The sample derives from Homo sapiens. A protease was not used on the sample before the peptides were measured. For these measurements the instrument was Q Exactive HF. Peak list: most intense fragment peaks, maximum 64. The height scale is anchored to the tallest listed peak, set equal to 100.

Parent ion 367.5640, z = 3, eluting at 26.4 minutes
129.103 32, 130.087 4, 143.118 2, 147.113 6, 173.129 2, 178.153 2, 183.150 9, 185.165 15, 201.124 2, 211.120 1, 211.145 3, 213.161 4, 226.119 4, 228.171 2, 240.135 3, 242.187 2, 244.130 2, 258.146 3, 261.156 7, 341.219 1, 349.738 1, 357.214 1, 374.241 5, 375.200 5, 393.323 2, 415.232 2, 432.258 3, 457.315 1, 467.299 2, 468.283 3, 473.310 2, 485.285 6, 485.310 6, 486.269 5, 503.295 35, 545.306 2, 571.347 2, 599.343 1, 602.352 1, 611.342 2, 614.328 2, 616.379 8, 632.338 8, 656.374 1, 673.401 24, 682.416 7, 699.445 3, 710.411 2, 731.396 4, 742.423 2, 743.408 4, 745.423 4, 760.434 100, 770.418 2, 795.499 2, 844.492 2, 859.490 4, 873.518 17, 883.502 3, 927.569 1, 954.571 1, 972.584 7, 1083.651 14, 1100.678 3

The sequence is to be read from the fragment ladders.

Precursor neutral mass is 1099.670 Da (m/z 367.5640, charge state 3+).

y series, read from the C-terminus, beginning at water plus a proton (19.018):
y1 147.113: +128.095 = K
y3 432.258: +285.145 = possibly E + R, or V + W
y4 503.295: +71.037 = A
y5 616.379: +113.084 = L/I
y6 673.401: +57.022 = G
y7 760.434: +87.033 = S
y8 873.518: +113.084 = L/I
y9 972.584: +99.066 = V
Gap between the last y ion and the whole peptide (MH+): 128.09 = K

With a proton (1.007) as the starting point, the b ladder from the N-terminus reads:
b2 228.171: +227.164 = possibly K + V
b(n) 485.310: +257.139 = possibly E + K, or R + T
b(n) 954.571: +469.261 = a stretch of undetermined residues
From the final b ion to the full peptide (MH+, water subtracted): 128.10 = K

These steps get as far as KVLSGLA<gap 285.145>K, leaving the gaps open. Mass does not tell L from I, so L stands for either.

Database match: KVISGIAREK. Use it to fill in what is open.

285.145: RE, 285.144 by calculation
The whole peptide comes to 1099.671 Da, against 1099.670 measured.

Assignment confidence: secure
What each peak is: 760.43 (y7), 503.30 (y4), 129.10 (y1-H2O), 673.40 (y6), 873.52 (y8), 185.17 (int VI-CO), 616.38 (y5), 972.58 (y9), 485.31 (b5), 485.29 (y4-H2O), 147.11 (y1), 486.27 (y4-NH3), 130.09 (y1-NH3), 213.16 (int VI), 743.41 (y7-NH3), 258.15 (y2-H2O), 1100.68 (precursor), 468.28 (b5-NH3), 432.26 (y3), 211.15 (b2-NH3), 201.12 (int IS), 173.13 (int IS-CO), 742.42 (y7-H2O), 415.23 (y3-NH3), 467.30 (b5-H2O), 228.17 (b2), 954.57 (b9), 656.37 (y6-NH3), 457.32 (a5), 357.21 (int VISG)
Probable second peptide in the scan: KLKEEVINK/3 at m/z 367.56, with 242.19 (b2), 261.16 (y2), 374.24 (y3), 473.31 (y4), 602.35 (y5), 731.40 (y6), 859.49 (y7)